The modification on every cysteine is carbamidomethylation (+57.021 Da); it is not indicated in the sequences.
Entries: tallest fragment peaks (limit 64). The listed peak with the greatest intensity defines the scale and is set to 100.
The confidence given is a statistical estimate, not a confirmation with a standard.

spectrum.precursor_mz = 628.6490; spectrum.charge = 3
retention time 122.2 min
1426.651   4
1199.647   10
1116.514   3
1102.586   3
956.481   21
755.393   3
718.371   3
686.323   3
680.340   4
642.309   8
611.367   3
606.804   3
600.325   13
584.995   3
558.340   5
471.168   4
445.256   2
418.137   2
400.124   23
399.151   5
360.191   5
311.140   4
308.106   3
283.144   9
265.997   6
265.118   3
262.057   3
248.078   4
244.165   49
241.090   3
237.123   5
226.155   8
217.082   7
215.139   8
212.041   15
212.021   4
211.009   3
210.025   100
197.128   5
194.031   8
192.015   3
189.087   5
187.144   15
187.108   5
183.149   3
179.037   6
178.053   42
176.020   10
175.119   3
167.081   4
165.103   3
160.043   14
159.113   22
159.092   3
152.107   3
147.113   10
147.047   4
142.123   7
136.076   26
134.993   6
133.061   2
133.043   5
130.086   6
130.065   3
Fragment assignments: y1 +K (147.11), y2 +P (244.17), y6 (642.31), y7 +L (755.39), y10 +PLH (1102.59), y11 +P (1199.65), y11 2+ (600.33), y12 2+ +C (680.34), b2 +LT (215.14), y1-NH3 (130.09), y2-H2O (226.16), b2-H2O (197.13), b3-H2O (360.19), a2 (187.14), int(PEGD) (399.15), int(PPLH) (445.26), int(YFC) (471.17), int(PPLHL) (558.34), immonium C(cam) (133.04), immonium Y (136.08)
Shortlist:
1) LTYFCPPLHLPEGDPK, confident
Modified residues: only the fixed ones; Chemical formula: C88H130N20O24S; Calculated mass: 1882.9288 Da; Precursor error: -1.9 ppm; Matched intensity: 33%; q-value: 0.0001; Measured neutral mass: 1882.925 Da

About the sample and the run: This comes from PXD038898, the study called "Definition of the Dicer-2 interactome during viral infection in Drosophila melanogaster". Taxonomy: Drosophila melanogaster. Sample conditions: material: whole adult flies; extract: anti-GFP immunoprecipitate. Proteins were digested with trypsin. These spectra were measured on Q Exactive.